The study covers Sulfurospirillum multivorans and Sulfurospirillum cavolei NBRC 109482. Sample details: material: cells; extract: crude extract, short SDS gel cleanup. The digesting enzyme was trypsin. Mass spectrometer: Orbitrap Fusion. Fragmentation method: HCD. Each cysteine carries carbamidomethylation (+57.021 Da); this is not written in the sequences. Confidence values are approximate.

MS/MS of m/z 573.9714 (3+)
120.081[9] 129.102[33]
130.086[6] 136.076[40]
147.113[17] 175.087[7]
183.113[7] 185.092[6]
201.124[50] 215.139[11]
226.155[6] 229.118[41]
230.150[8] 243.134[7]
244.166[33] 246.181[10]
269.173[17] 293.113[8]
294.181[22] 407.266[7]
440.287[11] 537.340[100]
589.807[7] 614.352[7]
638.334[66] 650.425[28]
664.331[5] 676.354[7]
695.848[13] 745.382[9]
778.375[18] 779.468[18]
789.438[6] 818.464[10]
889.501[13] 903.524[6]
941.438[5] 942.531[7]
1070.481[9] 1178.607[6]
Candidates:
* TKEGTFNYELPPVPK, 0.99
Theoretical neutral mass: 1718.8879 Da
Mass error: +2.6 ppm
Bonds covered: 9 of 14
From protein: AsmA domain-containing protein (SMUL_2441, A0AA86AMX2)
Location: 118-132
Protein's organism: Sulfurospirillum multivorans
Precursor neutral mass: 1718.892 Da
Peak assignments: y1 at 147.11, y2 at 244.17, y4 at 440.29, y5 at 537.34, y5^2 at 269.17, y6 at 650.43, y7 at 779.47, y8 at 942.53, b2 at 230.15, b6 at 664.33, b7 at 778.38, b8 at 941.44, b9 at 1070.48, y1-H2O at 129.10, y1-NH3 at 130.09, y2-H2O at 226.16, internal EL-CO at 215.14, internal EL at 243.13, internal YE at 293.11, internal PPV at 294.18, internal LPPV at 407.27, immonium F at 120.08, immonium Y at 136.08